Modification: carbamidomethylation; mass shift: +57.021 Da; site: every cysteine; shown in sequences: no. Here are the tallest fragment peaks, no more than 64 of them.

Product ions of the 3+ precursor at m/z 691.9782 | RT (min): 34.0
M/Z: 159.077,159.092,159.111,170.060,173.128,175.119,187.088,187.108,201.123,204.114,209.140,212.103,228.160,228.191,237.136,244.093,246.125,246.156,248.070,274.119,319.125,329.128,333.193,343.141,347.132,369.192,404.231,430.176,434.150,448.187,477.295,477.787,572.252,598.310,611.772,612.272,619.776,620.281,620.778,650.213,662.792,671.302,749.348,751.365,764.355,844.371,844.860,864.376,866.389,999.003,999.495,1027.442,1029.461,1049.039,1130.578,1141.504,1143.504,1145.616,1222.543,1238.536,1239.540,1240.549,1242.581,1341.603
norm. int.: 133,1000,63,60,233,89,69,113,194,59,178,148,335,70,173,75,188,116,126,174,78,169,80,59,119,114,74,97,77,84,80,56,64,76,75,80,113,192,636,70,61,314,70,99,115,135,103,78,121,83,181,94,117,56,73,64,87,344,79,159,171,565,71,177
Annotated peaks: 159.092 is imm. W; 159.111 is SV-CO internal; 173.128 is a2; 187.108 is SV internal; 201.123 is b2; 212.103 is PN internal; 246.125 is SW-CO internal; 248.070 is CS internal; 274.119 is SW internal; 333.193 is y2; 369.192 is b3-H2O; 404.231 is y3; 434.150 is SWC internal; 448.187 is CSVT internal; 572.252 is y9²⁺; 598.310 is y5; 611.772 is y10-H2O²⁺; 612.272 is y10-NH3²⁺; 620.778 is y10²⁺; 662.792 is y11-NH3²⁺; 671.302 is y11²⁺; 751.365 is y6; 764.355 is y13²⁺; 844.371 is y14²⁺; 866.389 is y7; 1029.461 is y8; 1143.504 is y9; 1222.543 is y10-H2O; 1240.549 is y10; 1341.603 is y11
Suggested sequence: ISWCSVTPNYDH(+15.99)HGAWK
Confidence: highly likely
Chemical formula: C93H128N26O27S
Monoisotopic mass: 2072.9163 Da
Mass error: -1.7 ppm
Observed mass: 2072.913 Da
Order taken from the database: I1-S2, S5-V6, H13-G14, W16-K17

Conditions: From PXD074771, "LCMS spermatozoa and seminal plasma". The sample was sourced from Equus caballus. Recorded for this sample: material: seminal plasma. Protease used: trypsin. Spectra from Q Exactive HF, fragmentation method HCD.